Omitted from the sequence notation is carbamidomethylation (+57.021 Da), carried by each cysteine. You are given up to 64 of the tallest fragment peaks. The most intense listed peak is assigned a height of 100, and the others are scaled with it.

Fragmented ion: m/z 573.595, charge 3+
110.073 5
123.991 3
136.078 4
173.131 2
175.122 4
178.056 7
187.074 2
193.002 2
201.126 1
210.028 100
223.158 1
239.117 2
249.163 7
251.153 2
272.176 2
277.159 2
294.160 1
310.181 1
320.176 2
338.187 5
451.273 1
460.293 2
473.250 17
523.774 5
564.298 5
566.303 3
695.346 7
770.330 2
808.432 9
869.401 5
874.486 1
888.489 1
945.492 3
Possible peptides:
1) EAGEEMEVSQMHVSR (about even, 60%)
2) anything else (about even, 40%)
Precursor neutral mass: 1717.763 Da
What each peak is: 110.073 H immonium, 175.122 y1

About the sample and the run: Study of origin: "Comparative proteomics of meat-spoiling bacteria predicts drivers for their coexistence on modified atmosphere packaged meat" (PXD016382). The sample was digested using trypsin. Recorded with HCD fragmentation (instrument: Q Exactive HF-X).